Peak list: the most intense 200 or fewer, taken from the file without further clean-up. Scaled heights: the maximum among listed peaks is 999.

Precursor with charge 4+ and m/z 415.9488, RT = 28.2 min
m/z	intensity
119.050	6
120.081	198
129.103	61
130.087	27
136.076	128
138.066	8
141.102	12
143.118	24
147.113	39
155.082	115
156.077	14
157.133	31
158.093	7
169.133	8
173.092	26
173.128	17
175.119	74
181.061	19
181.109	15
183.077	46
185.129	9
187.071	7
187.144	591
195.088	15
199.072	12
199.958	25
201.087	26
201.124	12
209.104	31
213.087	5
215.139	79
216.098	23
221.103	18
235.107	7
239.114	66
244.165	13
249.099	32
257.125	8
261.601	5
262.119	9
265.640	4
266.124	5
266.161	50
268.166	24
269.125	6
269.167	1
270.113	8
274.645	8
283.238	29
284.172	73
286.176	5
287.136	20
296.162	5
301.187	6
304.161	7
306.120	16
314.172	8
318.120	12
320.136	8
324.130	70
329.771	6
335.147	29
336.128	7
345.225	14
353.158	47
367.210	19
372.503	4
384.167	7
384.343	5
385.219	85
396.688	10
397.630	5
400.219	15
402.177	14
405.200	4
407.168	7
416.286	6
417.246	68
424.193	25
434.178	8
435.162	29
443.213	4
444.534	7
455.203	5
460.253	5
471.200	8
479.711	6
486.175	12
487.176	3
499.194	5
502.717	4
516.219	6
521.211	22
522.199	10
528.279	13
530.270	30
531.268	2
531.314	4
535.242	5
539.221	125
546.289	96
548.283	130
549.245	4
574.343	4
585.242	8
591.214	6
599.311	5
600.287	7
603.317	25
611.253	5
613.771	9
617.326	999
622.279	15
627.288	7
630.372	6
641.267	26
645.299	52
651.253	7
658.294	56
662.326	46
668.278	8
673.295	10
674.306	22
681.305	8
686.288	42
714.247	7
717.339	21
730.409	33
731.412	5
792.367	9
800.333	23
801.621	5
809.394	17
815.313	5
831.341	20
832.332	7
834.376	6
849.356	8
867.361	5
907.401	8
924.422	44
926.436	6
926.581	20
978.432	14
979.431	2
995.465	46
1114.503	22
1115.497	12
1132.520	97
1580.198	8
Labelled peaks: 147.11 y1 | 284.17 y2 | 385.22 y3 | 548.28 y4 | 274.65 y4^2 | 662.33 y5 | 809.39 y6 | 405.20 y6^2 | 924.42 y7 | 995.47 y8 | 1132.52 y9 | 674.31 y11^2 | 201.09 b2 | 314.17 b3 | 129.10 y1-18 | 130.09 y1-17 | 266.16 y2-18 | 367.21 y3-18 | 530.27 y4-18 | 265.64 y4-18^2 | 645.30 y5-17 | 792.37 y6-17 | 396.69 y6-17^2 | 907.40 y7-17 | 978.43 y8-17 | 1114.50 y9-18 | 622.28 y10-17^2 | 183.08 b2-18 | 296.16 b3-18 | 834.38 b8-18 | 173.09 a2 | 286.18 a3 | 324.13 internal HAD | 335.15 internal SQH-18 | 353.16 internal SQH | 384.17 internal YTH-18 | 400.22 internal AISQ | 402.18 internal YTH | 424.19 internal SQHA | 471.20 internal HADF | 516.22 internal NYTH | 120.08 imm(F) | 136.08 imm(Y) | 979.43 y8-17 isotope
Likeliest peptide: EAISQHADFNYTHK
Chance of being right: 0.99
Formula: C73H105N21O24; Precursor error: +1.2 ppm; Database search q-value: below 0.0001; Protein match: Elongation factor G (fusA, A0A0B7GY56); Protein positions: 481-494; Precursor neutral mass: 1659.766 Da

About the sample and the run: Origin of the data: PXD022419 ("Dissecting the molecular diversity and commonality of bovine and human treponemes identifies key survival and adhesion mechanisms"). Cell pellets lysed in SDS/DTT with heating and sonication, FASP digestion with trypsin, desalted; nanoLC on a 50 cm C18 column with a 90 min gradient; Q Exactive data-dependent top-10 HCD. Sample conditions: organism: Treponema phagedenis; material: cell pellet. Enzymatic digestion was performed using trypsin. Instrument: Q Exactive.